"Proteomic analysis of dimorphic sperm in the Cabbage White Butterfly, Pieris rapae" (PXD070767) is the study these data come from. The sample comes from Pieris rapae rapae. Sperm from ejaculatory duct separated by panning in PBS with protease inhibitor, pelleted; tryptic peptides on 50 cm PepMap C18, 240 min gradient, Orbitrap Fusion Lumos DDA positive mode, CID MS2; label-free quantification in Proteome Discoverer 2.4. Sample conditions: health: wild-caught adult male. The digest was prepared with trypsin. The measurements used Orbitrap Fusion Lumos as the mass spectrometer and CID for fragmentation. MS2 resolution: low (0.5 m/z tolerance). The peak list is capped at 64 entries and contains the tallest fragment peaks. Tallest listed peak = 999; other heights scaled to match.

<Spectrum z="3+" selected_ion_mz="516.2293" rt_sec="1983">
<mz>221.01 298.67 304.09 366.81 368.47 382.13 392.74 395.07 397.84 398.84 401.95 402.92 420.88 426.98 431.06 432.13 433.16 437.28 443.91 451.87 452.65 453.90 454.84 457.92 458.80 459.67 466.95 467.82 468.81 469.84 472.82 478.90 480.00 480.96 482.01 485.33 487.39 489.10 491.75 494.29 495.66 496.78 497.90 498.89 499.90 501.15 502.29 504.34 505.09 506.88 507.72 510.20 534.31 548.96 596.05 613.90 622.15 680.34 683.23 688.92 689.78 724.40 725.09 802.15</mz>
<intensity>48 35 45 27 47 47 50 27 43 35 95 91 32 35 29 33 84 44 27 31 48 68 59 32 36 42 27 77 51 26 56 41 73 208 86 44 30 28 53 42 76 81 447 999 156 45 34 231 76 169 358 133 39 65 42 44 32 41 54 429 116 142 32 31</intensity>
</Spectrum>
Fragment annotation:
304.09 → y2+
433.16 → y3+
683.23 → y5+
688.92 → y12++
724.40 → y13++
496.78 → y8-H2O++
510.20 → precursor-H2O+++
Candidate: VAGDHGPETSYEER (99%)
Mods: none
Intensity explained: 16%
Source protein: DUF4771 domain-containing protein (PMACD_LOCUS2451, A0A821N9I7)
Location: 2-15
Precursor neutral mass: 1545.666 Da